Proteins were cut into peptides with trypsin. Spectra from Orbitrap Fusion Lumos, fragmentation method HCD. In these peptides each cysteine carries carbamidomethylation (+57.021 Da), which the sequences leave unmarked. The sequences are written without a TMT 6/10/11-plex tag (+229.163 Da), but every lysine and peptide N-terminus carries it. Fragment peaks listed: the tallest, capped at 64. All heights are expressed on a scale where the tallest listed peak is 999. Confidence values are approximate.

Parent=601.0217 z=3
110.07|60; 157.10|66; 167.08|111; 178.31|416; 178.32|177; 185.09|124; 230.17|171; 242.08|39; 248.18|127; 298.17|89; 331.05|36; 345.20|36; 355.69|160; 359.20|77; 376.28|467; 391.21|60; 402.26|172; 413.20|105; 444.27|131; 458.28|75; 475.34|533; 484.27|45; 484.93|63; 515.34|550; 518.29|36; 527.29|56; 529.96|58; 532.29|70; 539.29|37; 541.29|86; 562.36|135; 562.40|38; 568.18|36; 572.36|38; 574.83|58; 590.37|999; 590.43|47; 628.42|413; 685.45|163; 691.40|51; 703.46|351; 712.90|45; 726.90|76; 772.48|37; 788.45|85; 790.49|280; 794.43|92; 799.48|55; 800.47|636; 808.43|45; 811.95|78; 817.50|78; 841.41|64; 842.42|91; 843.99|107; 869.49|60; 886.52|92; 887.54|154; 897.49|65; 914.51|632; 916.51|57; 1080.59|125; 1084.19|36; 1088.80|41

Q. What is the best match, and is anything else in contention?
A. TALLGDNPSIDVK
Match confidence: 0.99
Alternative assignments: none

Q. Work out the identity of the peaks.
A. 376.28: y1, 475.34: y2, 590.37: y3, 703.46: y4, 790.49: y5, 887.54: y6, 444.27: y6^2, 402.26: b2, 515.34: b3, 628.42: b4, 685.45: b5, 800.47: b6, 914.51: b7, 572.36: y3-H2O, 772.48: y5-H2O, 691.40: y11-H2O^2, 897.49: b7-NH3, 1080.59: b9-H2O, 886.52: a7, 157.10: internal-PS-CO, 167.08: internal-PS-H2O, 185.09: internal-PS, 298.17: internal-PSI, 413.20: internal-PSID, 230.17: whole tag

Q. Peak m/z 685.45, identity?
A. The m/z 685.45 peak is b5, meaning the first 5 residues (TALLG), charge 1+.

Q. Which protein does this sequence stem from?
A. ATP synthase subunit gamma, mitochondrial (ATPC, Q96250), residues 91 to 103; the same sequence is also encoded elsewhere (other genes: 2).

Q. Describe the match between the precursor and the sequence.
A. The expected m/z is 601.0206, making the error +1.9 ppm.

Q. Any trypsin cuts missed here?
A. No missed cleavages.